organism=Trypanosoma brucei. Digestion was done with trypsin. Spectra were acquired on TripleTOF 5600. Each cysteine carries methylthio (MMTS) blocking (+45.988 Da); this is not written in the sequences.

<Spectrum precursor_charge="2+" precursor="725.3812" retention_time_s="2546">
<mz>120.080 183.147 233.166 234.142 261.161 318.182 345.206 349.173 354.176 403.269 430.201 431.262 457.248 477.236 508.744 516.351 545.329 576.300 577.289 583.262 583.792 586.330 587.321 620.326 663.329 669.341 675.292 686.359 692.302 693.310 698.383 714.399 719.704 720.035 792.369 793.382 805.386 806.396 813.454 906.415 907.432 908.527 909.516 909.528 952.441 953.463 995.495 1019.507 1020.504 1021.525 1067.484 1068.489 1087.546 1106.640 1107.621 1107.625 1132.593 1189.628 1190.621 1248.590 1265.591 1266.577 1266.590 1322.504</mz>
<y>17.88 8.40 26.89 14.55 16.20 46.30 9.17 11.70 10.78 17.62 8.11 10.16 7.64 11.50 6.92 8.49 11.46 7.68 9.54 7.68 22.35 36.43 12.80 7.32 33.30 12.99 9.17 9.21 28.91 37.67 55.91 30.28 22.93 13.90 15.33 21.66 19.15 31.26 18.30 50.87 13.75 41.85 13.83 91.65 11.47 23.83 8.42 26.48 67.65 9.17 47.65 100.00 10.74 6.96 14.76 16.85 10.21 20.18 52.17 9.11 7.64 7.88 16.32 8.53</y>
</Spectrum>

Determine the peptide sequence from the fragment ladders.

The neutral mass is 1448.748 Da for the 2+ precursor at m/z 725.3812.

y series read C-terminus first; origin at water plus a proton (19.018):
y2 234.142: +215.124 = a gap consistent with K + S
y3 349.173: +115.031 = D
y4 477.236: +128.063 = Q
y5 576.300: +99.064 = V
y6 663.329: +87.029 = S
y7 792.369: +129.040 = E
y8 906.415: +114.046 = N
y9 1019.507: +113.092 = L/I
y10 1132.593: +113.086 = L/I
y11 1189.628: +57.035 = G
MH+ exceeds the last y ion by 260.13, corresponding to a gap consistent with L/I + M(+15.99), or P + Y

From a start of one proton (1.007), the b ions read from the N-terminal end:
b2 261.161: +260.154 = a gap consistent with F + L/I
b3 318.182: +57.021 = G
b4 431.262: +113.080 = L/I

From these steps alone: {260.154}GLLNESVQD{215.124}. Read L as L or I.

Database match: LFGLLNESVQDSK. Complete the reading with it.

- LF: calculated 260.152, observed 260.154
- SK: calculated 215.127, observed 215.124
The peptide's calculated mass is 1448.751 Da.

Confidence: 99%
What each peak is: immonium F 120.08 | a2 233.17 | y2 234.14 | b2 261.16 | b3 318.18 | y3 349.17 | a4 403.27 | NESV internal 430.20 | b4 431.26 | y4 477.24 | y5 576.30 | y6 663.33 | y7 792.37 | y8 906.42 | y8 M+1 907.43 | y9 1019.51 | y10 1132.59 | y11 1189.63